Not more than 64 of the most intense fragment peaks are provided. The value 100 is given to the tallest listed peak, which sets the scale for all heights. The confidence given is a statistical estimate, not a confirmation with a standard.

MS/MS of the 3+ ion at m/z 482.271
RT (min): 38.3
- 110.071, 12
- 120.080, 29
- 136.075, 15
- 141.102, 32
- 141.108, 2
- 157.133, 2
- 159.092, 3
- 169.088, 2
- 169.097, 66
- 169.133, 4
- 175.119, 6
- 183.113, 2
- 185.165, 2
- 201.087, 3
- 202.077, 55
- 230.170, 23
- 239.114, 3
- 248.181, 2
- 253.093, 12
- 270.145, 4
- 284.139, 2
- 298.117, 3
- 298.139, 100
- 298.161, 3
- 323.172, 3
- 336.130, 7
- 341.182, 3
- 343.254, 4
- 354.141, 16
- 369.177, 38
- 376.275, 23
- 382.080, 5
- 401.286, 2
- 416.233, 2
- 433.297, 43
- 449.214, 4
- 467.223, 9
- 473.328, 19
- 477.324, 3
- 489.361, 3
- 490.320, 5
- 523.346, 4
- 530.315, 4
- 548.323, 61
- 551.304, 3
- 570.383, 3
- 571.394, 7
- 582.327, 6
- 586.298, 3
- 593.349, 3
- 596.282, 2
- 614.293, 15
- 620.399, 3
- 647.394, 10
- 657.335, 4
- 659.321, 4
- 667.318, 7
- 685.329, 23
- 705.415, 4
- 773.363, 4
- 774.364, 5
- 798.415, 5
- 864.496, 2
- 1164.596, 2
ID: DHTLFALVDGK[TMT6plex], probability 99%
Chemical formula: C63[13C]4H106N15[15N]O19
Explained intensity: 41%
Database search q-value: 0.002
Observed mass: 1443.791 Da
Order not fixed by the main ion series: D1-H2
Labelled peaks: 376.275 is y1, 433.297 is y2, 548.323 is y3, 647.394 is y4, 253.093 is b2, 354.141 is b3, 467.223 is b4, 614.293 is b5, 685.329 is b6, 798.415 is b7, 530.315 is y3-H2O, 336.130 is b3-H2O, 449.214 is b4-H2O, 596.282 is b5-H2O, 667.318 is b6-H2O, 586.298 is a5, 657.335 is a6, 110.071 is immonium H, 120.080 is immonium F, 230.170 is tag ion

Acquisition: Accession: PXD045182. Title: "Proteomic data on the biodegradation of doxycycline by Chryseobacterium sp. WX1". Derived from Chryseobacterium sp. P567. Sample conditions: strain: WX1; material: cells; time: 24 h; medium: doxycycline degradation medium. Digestion: trypsin. Instrument: Orbitrap Exploris 480 (fragmentation by HCD).